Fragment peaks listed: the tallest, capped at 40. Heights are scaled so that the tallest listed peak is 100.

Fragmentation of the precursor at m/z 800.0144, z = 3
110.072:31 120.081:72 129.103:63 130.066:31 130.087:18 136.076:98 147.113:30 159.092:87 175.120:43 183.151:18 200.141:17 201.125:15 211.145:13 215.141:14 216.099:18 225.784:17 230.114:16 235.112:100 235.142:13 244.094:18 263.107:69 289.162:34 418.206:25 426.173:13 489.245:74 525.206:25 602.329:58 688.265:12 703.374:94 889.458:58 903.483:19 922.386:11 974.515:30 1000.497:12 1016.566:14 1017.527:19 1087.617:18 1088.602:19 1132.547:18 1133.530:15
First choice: M[Oxidation]VYDYYASGAEDQWTLAENR [near certain, 99%]
Calculated monoisotopic mass: 2397.0219 Da; Error: -0.2 ppm; Intensity explained: 52%; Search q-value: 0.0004; Measured neutral mass: 2397.021 Da
Matched peaks:
175.120,y1
289.162,y2
418.206,y3
489.245,y4
602.329,y5
703.374,y6
889.458,y7
1017.527,y8
1132.547,y9
525.206,b4
688.265,b5
922.386,b7
1000.497,y8-NH3
215.141,TL internal
216.099,ASG internal
244.094,DQ internal
136.076,imm(Y)
159.092,imm(W)

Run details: The peptides come from proteins digested with trypsin. Fragmentation by HCD.